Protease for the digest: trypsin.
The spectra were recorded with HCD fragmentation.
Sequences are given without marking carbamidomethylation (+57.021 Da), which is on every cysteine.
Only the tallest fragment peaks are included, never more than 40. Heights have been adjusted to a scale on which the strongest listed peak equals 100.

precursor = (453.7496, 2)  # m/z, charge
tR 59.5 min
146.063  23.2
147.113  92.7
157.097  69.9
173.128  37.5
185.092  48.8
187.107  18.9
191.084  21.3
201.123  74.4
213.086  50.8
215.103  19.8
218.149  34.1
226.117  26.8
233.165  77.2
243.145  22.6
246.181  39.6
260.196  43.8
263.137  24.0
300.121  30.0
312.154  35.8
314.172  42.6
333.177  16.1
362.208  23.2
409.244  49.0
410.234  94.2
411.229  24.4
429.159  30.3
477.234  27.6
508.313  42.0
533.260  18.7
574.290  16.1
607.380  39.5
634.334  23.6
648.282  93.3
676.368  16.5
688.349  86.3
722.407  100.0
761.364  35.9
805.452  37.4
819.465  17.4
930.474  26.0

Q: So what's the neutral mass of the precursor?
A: Subtract 1.00728 from the m/z and multiply the result by 2: 905.485 Da.

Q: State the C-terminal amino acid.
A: K = lysine.

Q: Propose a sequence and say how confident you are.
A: SPDVVYVK
Est. probability: 99%
Close rivals: none

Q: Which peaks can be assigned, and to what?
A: y1 = 147.113, a2 = 157.097, b2 = 185.092, y2 = 246.181, b3 = 300.121, int. PDV = 312.154, int. DVV = 314.172, int. VVY = 362.208, y3 = 409.244, y7^2+ = 410.234, int. DVVY = 477.234, y4 = 508.313, int. PDVVY = 574.290, y5 = 607.380, y6 = 722.407, y7 = 819.465

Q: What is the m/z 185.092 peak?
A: The ion b2 accounts for m/z 185.092: the first 2 residues (SP), charge 1+.

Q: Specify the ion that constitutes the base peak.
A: You are looking at y6 at m/z 722.407, which corresponds to the last 6 residues (DVVYVK), charge 1+.

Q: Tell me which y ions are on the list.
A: y1, y2, y3, y4, y5, y6 and y7.

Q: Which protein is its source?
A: Riboflavin biosynthesis protein RibD (B9G79_01785, A0A1Z3N4P9, Bdellovibrio bacteriovorus), residues 292 to 299.